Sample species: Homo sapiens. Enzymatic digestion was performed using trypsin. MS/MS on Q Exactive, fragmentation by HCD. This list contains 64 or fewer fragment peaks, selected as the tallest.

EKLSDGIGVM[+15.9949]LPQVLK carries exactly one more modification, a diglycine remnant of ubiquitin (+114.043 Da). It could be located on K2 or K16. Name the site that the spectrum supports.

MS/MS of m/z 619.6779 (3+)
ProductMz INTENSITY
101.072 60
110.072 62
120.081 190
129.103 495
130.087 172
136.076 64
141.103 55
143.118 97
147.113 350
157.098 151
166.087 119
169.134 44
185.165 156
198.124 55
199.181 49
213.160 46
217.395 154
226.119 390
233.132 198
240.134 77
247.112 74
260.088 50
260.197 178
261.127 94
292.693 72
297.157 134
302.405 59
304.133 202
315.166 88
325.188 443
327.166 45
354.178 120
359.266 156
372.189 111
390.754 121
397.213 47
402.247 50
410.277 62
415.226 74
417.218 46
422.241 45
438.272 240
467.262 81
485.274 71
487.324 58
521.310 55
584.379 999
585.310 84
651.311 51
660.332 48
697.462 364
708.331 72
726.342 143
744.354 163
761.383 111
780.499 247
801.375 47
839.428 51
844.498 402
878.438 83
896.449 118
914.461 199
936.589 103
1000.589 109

K2 fits y5 at 584.379, y6 at 697.462 and y7 at 844.498; the alternative, K16, fails to. The residue carrying it is K2: EK[+114.0429]LSDGIGVM[+15.9949]LPQVLK.

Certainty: 99%
Peak assignments: immonium Q at 101.072; y1-18 at 129.103; y1-17 at 130.087; y1 at 147.113; internal GV at 157.098; internal VL-28 at 185.165; internal PQ-28 at 198.124; internal VL at 213.160; internal PQ at 226.119; internal M[+15.9949]L-28 at 233.132; internal VM[+15.9949] at 247.112; internal SDG at 260.088; y2 at 260.197; internal M[+15.9949]L at 261.127; y5(2+) at 292.693; internal GVM[+15.9949] at 304.133; internal PQV at 325.188; b2-18 at 354.178; y3 at 359.266; b2 at 372.189; internal IGVM[+15.9949] at 417.218; internal LPQV at 438.272; b3-18 at 467.262; b3 at 485.274; y4 at 487.324; y5 at 584.379; y6 at 697.462; b6-18 at 726.342; b6 at 744.354; y7-64 at 780.499; b7-18 at 839.428; y7 at 844.498; b8-18 at 896.449; b8 at 914.461; y9-64 at 936.589; y9 at 1000.589